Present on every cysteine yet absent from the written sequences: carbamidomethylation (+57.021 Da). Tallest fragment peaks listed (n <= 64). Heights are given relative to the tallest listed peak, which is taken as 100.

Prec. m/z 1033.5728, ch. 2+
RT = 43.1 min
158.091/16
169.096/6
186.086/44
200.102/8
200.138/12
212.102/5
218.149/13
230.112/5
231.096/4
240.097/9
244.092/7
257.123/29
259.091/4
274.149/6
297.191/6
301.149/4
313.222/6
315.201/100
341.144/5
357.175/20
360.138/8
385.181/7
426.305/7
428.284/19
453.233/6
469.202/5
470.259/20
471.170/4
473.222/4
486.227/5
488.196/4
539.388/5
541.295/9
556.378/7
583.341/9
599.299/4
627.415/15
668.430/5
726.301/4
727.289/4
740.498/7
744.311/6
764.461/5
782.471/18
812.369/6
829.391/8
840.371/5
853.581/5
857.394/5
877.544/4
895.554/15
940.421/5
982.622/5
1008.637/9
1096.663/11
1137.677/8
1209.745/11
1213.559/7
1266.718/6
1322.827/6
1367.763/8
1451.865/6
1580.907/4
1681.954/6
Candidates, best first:
  NAAQTEELLNELIAKIPAK [0.99]
Modified residues: none
Chemical formula: C91H156N24O30
Calculated monoisotopic mass: 2065.1419 Da
Precursor error: -5.3 ppm
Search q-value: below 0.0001
Peak assignments: {"y3": 315.20, "b2": 186.09, "b3": 257.12, "int LNE": 357.18, "int ELLN": 470.26, "y4": 428.28, "a2": 158.09, "y6": 627.42, "y2": 218.15, "y2-H2O": 200.14, "y10": 1096.66, "y11": 1209.75, "b3-NH3": 240.10, "int TEE": 360.14, "int AQ": 200.10, "int LIAK": 426.31, "y5": 556.38, "y7": 740.50, "b11": 1213.56, "b4": 385.18, "int NE": 244.09, "y13": 1451.87, "int PA": 169.10, "int IAK": 313.22, "b7": 744.31, "y15": 1681.95, "y12": 1322.83, "y3-H2O": 297.19, "b8": 857.39, "int QT-H2O": 212.10, "b5": 486.23, "y9": 982.62, "b5-NH3": 469.20, "b8-NH3": 840.37, "int QT": 230.11, "y8": 853.58, "y14": 1580.91, "b7-H2O": 726.30, "int TE": 231.10, "int TEEL": 473.22, "b7-NH3": 727.29, "int EE": 259.09, "int QTEE": 488.20, "int AQT": 301.15}

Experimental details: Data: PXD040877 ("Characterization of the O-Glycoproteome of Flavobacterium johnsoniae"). Sample: Flavobacterium johnsoniae UW101. The peptides result from digestion with trypsin. Instrument = Orbitrap Fusion Lumos.